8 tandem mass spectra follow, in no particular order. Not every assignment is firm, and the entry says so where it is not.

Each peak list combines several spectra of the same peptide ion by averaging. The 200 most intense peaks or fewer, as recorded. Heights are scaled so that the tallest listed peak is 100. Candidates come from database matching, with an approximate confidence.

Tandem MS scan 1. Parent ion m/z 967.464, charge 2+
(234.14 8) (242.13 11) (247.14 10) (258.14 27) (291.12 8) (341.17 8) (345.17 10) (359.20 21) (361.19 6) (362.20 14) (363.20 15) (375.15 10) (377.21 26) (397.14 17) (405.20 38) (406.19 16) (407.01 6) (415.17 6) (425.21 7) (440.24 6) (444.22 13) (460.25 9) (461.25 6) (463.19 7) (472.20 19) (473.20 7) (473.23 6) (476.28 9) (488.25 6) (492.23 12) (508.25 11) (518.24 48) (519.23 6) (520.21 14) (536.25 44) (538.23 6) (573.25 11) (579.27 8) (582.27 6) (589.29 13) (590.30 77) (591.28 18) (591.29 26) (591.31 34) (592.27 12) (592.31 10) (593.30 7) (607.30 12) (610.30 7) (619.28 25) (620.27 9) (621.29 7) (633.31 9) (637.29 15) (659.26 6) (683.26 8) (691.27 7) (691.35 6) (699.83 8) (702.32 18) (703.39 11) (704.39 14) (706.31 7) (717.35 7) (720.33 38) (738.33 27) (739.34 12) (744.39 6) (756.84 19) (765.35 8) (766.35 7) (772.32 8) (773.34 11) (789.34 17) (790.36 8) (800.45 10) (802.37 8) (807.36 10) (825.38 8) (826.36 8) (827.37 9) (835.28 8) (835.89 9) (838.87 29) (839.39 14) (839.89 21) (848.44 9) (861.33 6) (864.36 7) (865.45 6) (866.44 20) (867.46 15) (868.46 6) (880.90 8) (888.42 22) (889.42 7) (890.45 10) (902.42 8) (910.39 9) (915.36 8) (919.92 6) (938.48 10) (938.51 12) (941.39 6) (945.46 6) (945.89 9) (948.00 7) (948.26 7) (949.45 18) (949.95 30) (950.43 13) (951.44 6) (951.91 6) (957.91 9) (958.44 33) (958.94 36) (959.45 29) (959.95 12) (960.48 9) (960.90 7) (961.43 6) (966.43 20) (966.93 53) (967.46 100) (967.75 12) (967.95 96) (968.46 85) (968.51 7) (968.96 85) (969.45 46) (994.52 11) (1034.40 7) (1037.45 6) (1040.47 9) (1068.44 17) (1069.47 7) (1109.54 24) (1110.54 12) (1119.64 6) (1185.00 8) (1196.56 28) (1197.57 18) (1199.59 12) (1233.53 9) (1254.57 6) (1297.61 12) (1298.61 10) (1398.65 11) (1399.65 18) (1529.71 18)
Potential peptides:
- GTVFMTTSN(deam)GAYIDIQSK	0.99
Elemental formula: C84H132N20O30S
Cleavages seen: 13 of 17
Peak assignments: 234.14 [y2], 362.20 [y3], 590.30 [y5], 703.39 [y6], 866.44 [y7], 994.52 [y9], 1109.54 [y10], 1196.56 [y11], 1297.61 [y12], 1398.65 [y13], 699.83 [y13²⁺], 1529.71 [y14], 765.35 [y14²⁺], 838.87 [y15²⁺], 888.42 [y16²⁺], 258.14 [b3], 405.20 [b4], 536.25 [b5], 637.29 [b6], 738.33 [b7], 825.38 [b8], 1068.44 [b11], 345.17 [y3-NH3], 848.44 [y7-H2O], 756.84 [y14-NH3²⁺], 518.24 [b5-H2O], 619.28 [b6-H2O], 720.33 [b7-H2O], 807.36 [b8-H2O], 377.21 [a4], 508.25 [a5], 958.44 [precursor-H2O²⁺], 967.46 [precursor²⁺], 247.14 [int VF], 519.23 [b5-H2O+i], 591.31 [y5+i], 592.31 [y5+2i], 739.34 [b7+i], 867.46 [y7+i], 868.46 [y7+2i], 958.94 [precursor-H2O²⁺+i], 959.45 [precursor-H2O²⁺+2i], 959.95 [precursor-H2O²⁺+3i], 967.95 [precursor²⁺+i], 968.46 [precursor²⁺+2i], 968.96 [precursor²⁺+3i], 1110.54 [y10+i], 1197.57 [y11+i], 1298.61 [y12+i], 1399.65 [y13+i]

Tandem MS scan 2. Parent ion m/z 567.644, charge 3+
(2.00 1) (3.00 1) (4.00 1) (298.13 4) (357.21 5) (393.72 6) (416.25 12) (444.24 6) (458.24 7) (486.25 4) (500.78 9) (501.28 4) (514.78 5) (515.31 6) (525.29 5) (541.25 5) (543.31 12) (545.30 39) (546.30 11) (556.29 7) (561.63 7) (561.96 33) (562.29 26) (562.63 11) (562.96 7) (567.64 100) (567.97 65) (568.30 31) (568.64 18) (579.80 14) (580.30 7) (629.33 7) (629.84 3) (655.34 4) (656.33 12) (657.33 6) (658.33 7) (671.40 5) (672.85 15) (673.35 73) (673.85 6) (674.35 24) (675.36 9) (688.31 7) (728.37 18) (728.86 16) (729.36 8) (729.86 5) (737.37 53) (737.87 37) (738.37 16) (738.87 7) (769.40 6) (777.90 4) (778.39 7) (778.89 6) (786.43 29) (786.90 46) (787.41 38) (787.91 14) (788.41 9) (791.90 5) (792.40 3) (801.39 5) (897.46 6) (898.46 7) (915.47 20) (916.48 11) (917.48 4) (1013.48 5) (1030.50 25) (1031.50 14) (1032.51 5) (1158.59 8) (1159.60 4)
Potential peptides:
- KVESVKDELQEQLR	0.99
Elemental formula: C72H125N21O26
Cleavages seen: 11 of 13
Peak assignments: 416.25 [y3], 545.30 [y4], 673.35 [y5], 1030.50 [y8], 1158.59 [y9], 579.80 [y9²⁺], 629.33 [y10²⁺], 672.85 [y11²⁺], 737.37 [y12²⁺], 786.90 [y13²⁺], 357.21 [b3], 444.24 [b4], 543.31 [b5], 671.40 [b6], 393.72 [b7²⁺], 458.24 [b8²⁺], 514.78 [b9²⁺], 655.34 [y5-H2O], 656.33 [y5-NH3], 1013.48 [y8-NH3], 728.37 [y12-H2O²⁺], 777.90 [y13-H2O²⁺], 778.39 [y13-NH3²⁺], 525.29 [b5-H2O], 769.40 [b7-NH3], 897.46 [b8-H2O], 515.31 [a5], 561.63 [precursor-H2O³⁺], 561.96 [precursor-NH3³⁺], 567.64 [precursor³⁺], 486.25 [int KDEL], 546.30 [y4+i], 562.29 [precursor-NH3³⁺+i], 562.63 [precursor-NH3³⁺+2i], 562.96 [precursor-NH3³⁺+3i], 567.97 [precursor³⁺+i], 568.30 [precursor³⁺+2i], 568.64 [precursor³⁺+3i], 580.30 [y9²⁺+i], 629.84 [y10²⁺+i], 657.33 [y5-NH3+i], 674.35 [y5+i], 675.36 [y5+2i], 728.86 [y12-H2O²⁺+i], 729.36 [y12-H2O²⁺+2i], 729.86 [y12-H2O²⁺+3i], 737.87 [y12²⁺+i], 738.37 [y12²⁺+2i], 738.87 [y12²⁺+3i], 778.89 [y13-NH3²⁺+i], 787.41 [y13²⁺+i], 787.91 [y13²⁺+2i], 788.41 [y13²⁺+3i], 898.46 [b8-H2O+i], 1031.50 [y8+i], 1032.51 [y8+2i], 1159.60 [y9+i]

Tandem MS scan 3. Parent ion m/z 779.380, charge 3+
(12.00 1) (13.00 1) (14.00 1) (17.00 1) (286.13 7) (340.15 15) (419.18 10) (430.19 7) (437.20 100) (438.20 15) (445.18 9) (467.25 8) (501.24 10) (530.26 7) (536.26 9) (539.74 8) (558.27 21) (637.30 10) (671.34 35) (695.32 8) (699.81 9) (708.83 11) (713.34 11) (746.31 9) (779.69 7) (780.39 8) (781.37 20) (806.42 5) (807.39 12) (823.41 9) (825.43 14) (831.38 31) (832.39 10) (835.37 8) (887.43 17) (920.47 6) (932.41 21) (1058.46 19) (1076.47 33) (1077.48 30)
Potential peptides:
- IGGGC(cam)ILC(cam)TGSPVGSLGDVVPSAY	0.90
Elemental formula: C100H162N26O34S2
Cleavages seen: 11 of 23
Peak assignments: 340.15 [y3], 437.20 [y4], 536.26 [y5], 807.39 [y8], 920.47 [y9], 445.18 [b5], 558.27 [b6], 671.34 [b7], 831.38 [b8], 932.41 [b9], 1076.47 [b11], 419.18 [y4-H2O], 1058.46 [b11-H2O], 286.13 [int LGD], 438.20 [y4+i], 832.39 [b8+i], 1077.48 [b11+i]

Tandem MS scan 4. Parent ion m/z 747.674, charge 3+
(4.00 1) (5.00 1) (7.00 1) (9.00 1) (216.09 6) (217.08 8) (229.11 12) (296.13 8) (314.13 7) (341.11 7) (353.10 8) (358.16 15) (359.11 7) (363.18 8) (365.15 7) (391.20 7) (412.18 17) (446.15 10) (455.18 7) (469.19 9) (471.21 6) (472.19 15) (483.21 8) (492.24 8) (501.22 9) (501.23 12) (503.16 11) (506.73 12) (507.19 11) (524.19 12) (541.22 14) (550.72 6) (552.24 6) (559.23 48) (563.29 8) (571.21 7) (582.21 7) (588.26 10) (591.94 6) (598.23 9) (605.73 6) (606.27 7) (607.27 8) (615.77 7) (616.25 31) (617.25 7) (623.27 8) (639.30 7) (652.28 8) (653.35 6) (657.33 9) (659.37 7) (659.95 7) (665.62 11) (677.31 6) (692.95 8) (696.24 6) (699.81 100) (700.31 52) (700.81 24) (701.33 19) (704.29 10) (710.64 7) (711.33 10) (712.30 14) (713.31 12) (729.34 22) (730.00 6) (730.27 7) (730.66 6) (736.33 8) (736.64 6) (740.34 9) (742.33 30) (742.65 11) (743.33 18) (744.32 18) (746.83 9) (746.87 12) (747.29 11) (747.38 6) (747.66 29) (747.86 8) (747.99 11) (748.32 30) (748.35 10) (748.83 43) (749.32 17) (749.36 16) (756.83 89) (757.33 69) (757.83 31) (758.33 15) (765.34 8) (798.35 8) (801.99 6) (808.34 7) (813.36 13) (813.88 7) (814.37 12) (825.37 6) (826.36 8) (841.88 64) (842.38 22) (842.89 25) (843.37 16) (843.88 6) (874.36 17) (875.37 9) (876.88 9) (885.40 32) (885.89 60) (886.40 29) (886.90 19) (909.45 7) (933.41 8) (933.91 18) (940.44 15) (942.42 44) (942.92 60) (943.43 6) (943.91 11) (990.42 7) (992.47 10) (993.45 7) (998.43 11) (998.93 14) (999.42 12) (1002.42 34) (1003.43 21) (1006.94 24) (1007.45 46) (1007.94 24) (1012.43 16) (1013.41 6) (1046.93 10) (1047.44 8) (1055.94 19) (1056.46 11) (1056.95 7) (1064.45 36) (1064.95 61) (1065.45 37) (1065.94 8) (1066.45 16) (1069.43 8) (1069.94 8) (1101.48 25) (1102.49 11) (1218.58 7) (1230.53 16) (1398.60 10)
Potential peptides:
- IDENSGINPAEVQMHDQESK	0.99
Elemental formula: C91H145N27O37S
Cleavages seen: 16 of 19
Peak assignments: 363.18 [y3], 606.27 [y5], 743.33 [y6], 874.36 [y7], 1002.42 [y8], 1101.48 [y9], 1230.53 [y10], 615.77 [y10²⁺], 1398.60 [y12], 699.81 [y12²⁺], 756.83 [y13²⁺], 813.36 [y14²⁺], 841.88 [y15²⁺], 885.40 [y16²⁺], 942.42 [y17²⁺], 1006.94 [y18²⁺], 1064.45 [y19²⁺], 229.11 [b2], 358.16 [b3], 472.19 [b4], 559.23 [b5], 616.25 [b6], 729.34 [b7], 843.37 [b8], 940.44 [b9], 588.26 [y5-H2O], 607.27 [y10-NH3²⁺], 876.88 [y16-NH3²⁺], 933.41 [y17-H2O²⁺], 933.91 [y17-NH3²⁺], 998.43 [y18-NH3²⁺], 1055.94 [y19-NH3²⁺], 455.18 [b4-NH3], 541.22 [b5-H2O], 598.23 [b6-H2O], 711.33 [b7-H2O], 712.30 [b7-NH3], 825.37 [b8-H2O], 826.36 [b8-NH3], 993.45 [b10-H2O], 701.33 [a7], 747.66 [precursor³⁺], 217.08 [int ES], 359.11 [int DEN], 412.18 [int NPAE], 446.15 [int DENS], 617.25 [b6+i], 700.31 [y12²⁺+i], 700.81 [y12²⁺+2i], 713.31 [b7-NH3+i], 747.99 [precursor³⁺+i], 757.33 [y13²⁺+i], 757.83 [y13²⁺+2i], 758.33 [y13²⁺+3i], 842.38 [y15²⁺+i], 842.89 [y15²⁺+2i], 875.37 [y7+i], 885.89 [y16²⁺+i], 886.40 [y16²⁺+2i], 886.90 [y16²⁺+3i], 942.92 [y17²⁺+i], 943.43 [y17²⁺+2i], 998.93 [y18-NH3²⁺+i], 999.42 [y18-NH3²⁺+2i], 1003.43 [y8+i], 1007.45 [y18²⁺+i], 1007.94 [y18²⁺+2i], 1056.46 [y19-NH3²⁺+i], 1056.95 [y19-NH3²⁺+2i], 1064.95 [y19²⁺+i], 1065.45 [y19²⁺+2i], 1065.94 [y19²⁺+3i], 1102.49 [y9+i]

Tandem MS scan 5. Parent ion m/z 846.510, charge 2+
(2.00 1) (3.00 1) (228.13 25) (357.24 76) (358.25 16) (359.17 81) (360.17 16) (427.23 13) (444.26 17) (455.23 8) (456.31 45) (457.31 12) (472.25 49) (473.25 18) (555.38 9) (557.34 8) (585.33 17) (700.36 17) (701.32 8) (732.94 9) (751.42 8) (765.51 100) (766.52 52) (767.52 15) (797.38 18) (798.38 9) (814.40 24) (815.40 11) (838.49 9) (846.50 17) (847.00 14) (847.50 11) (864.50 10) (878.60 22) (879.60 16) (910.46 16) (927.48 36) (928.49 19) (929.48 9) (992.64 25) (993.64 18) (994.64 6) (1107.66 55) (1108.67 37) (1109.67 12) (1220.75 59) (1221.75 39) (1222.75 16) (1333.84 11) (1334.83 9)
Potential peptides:
- INMILDNLPLVVPIK	0.99
Elemental formula: C79H138N18O20S
Cleavages seen: 10 of 14
Peak assignments: 357.24 [y3], 456.31 [y4], 555.38 [y5], 765.51 [y7], 878.60 [y8], 992.64 [y9], 1107.66 [y10], 1220.75 [y11], 1333.84 [y12], 732.94 [y13²⁺], 228.13 [b2], 359.17 [b3], 472.25 [b4], 585.33 [b5], 700.36 [b6], 814.40 [b7], 927.48 [b8], 455.23 [b4-NH3], 797.38 [b7-NH3], 910.46 [b8-NH3], 444.26 [a4], 557.34 [a5], 846.50 [precursor²⁺], 358.25 [y3+i], 360.17 [b3+i], 457.31 [y4+i], 473.25 [b4+i], 766.52 [y7+i], 767.52 [y7+2i], 798.38 [b7-NH3+i], 815.40 [b7+i], 847.00 [precursor²⁺+i], 847.50 [precursor²⁺+2i], 879.60 [y8+i], 928.49 [b8+i], 929.48 [b8+2i], 993.64 [y9+i], 994.64 [y9+2i], 1108.67 [y10+i], 1109.67 [y10+2i], 1221.75 [y11+i], 1222.75 [y11+2i], 1334.83 [y12+i]

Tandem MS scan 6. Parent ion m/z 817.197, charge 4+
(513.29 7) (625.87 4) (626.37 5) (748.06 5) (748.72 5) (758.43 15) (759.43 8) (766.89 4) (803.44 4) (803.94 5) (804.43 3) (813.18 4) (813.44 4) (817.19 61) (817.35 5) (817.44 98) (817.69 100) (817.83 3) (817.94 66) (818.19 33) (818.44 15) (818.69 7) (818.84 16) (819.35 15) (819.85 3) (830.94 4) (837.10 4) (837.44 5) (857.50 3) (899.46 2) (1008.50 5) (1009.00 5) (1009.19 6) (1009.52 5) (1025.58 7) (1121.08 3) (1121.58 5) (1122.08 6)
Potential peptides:
- KLTTKPNESLYEQKPEEPKPAVPALAASTK	0.60
- something unlisted	0.40
Peak assignments: 758.43 [y8], 857.50 [y9], 1025.58 [y11], 513.29 [y11²⁺], 625.87 [y13²⁺], 803.44 [y16²⁺], 766.89 [b13²⁺], 830.94 [b14²⁺], 1008.50 [b17²⁺], 1121.08 [b19²⁺], 817.19 [precursor⁴⁺], 626.37 [y13²⁺+i], 759.43 [y8+i], 803.94 [y16²⁺+i], 804.43 [y16²⁺+2i], 817.44 [precursor⁴⁺+i], 817.69 [precursor⁴⁺+2i], 817.94 [precursor⁴⁺+3i], 1009.00 [b17²⁺+i], 1009.52 [b17²⁺+2i], 1121.58 [b19²⁺+i], 1122.08 [b19²⁺+2i]

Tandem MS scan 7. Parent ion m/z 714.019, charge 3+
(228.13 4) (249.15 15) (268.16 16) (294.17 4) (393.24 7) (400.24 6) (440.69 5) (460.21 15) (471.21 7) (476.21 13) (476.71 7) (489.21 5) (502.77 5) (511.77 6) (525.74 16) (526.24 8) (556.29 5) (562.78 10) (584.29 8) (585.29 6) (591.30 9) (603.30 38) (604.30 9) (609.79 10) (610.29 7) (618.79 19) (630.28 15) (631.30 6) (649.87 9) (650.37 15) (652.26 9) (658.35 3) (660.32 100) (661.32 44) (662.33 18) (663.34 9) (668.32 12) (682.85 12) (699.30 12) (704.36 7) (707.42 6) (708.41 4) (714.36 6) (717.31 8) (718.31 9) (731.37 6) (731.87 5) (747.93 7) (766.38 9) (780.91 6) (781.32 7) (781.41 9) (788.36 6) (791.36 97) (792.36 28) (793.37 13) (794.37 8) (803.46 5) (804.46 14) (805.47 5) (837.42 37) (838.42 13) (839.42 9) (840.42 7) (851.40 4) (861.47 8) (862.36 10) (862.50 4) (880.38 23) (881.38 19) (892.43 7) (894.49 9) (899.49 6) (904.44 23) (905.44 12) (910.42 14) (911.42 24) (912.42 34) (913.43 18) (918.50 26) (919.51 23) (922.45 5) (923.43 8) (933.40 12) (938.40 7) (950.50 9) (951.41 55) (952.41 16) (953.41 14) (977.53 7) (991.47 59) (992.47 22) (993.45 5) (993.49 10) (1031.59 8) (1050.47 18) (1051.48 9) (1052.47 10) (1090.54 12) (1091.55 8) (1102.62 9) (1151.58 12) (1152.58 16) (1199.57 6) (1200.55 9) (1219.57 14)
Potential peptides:
- LGEC(cam)GLSYAVVSIMGPQSSGK	0.99
Elemental formula: C91H150N24O31S2
Cleavages seen: 10 of 20
Peak assignments: 603.30 [y6], 660.32 [y7], 791.36 [y8], 904.44 [y9], 991.47 [y10], 1090.54 [y11], 630.28 [b6], 717.31 [b7], 880.38 [b8], 951.41 [b9], 1050.47 [b10], 912.42 [y18-NH3²⁺], 699.30 [b7-H2O], 862.36 [b8-H2O], 933.40 [b9-H2O], 604.30 [y6+i], 631.30 [b6+i], 661.32 [y7+i], 662.33 [y7+2i], 663.34 [y7+3i], 792.36 [y8+i], 793.37 [y8+2i], 794.37 [y8+3i], 881.38 [b8+i], 905.44 [y9+i], 952.41 [b9+i], 953.41 [b9+2i], 992.47 [y10+i], 993.49 [y10+2i], 1051.48 [b10+i], 1052.47 [b10+2i], 1091.55 [y11+i]

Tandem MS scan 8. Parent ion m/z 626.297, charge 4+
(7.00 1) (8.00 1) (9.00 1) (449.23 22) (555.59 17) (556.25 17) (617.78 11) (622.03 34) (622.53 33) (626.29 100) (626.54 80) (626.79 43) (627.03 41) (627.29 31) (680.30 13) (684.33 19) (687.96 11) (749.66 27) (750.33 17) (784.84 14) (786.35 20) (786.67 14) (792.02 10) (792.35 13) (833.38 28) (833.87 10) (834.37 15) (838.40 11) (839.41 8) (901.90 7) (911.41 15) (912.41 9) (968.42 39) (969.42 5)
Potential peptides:
- KQNATASHPDFLSHGAEFDHHR	0.60
- something unlisted	0.40
Peak assignments: 449.23 [y3], 911.41 [y7], 968.42 [y8], 555.59 [y14³⁺], 792.02 [y21³⁺], 838.40 [b8], 684.33 [b7-NH3], 622.03 [precursor-NH3⁴⁺], 626.29 [precursor⁴⁺], 626.54 [precursor⁴⁺+i], 626.79 [precursor⁴⁺+2i], 627.03 [precursor⁴⁺+3i], 792.35 [y21³⁺+i], 839.41 [b8+i], 912.41 [y7+i], 969.42 [y8+i]

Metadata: The sample was prepared from Zea mays. For these spectra the fragmentation method was CID.